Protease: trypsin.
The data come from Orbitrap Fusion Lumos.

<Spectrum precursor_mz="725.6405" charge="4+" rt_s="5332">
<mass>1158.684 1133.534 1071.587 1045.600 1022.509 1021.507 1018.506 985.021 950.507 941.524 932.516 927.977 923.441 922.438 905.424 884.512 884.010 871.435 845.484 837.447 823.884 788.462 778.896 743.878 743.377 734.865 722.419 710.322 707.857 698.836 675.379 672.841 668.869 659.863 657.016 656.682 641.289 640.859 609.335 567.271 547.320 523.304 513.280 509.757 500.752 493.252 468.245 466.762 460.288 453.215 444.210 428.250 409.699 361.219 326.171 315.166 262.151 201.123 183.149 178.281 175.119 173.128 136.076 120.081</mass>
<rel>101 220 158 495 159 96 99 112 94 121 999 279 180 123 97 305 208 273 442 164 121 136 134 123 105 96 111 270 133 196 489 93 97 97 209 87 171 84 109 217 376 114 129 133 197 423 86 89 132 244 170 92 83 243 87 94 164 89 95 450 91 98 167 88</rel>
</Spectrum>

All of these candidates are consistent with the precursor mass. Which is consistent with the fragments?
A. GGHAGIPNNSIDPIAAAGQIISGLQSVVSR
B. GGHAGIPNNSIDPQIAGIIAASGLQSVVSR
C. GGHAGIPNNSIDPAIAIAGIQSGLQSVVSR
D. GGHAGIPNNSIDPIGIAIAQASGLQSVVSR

A.

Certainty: 99%
Annotated peaks:
  175.119 y1 +R
  262.151 y2 +S
  361.219 y3 +V
  460.288 y4 +V
  547.320 y5 +S
  675.379 y6 +Q
  788.462 y7 +L
  845.484 y8 +G
  932.516 y9 +S
  466.762 y9²⁺
  1045.600 y10 +I
  523.304 y10²⁺
  1158.684 y11 +I
  884.010 y18²⁺
  941.524 y19²⁺ +D
  493.252 b6
  409.699 b9²⁺ +PNN
  905.424 b10 +S
  453.215 b10²⁺
  1018.506 b11 +I
  509.757 b11²⁺
  1133.534 b12 +D
  567.271 b12²⁺
  707.857 b15²⁺ +PIA
  743.377 b16²⁺ +A
  778.896 b17²⁺ +A
  871.435 b19²⁺ +GQ
  927.977 b20²⁺ +I
  444.210 b10-H2O²⁺
  500.752 b11-H2O²⁺
  734.865 b16-NH3²⁺
  173.128 int(SI-CO)
  201.123 int(SI)
  315.166 int(NSI)
  326.171 int(IDP)
  428.250 int(LQSV)
  641.289 int(PNNSID)
  743.878 b16²⁺+i
  884.512 y18²⁺+i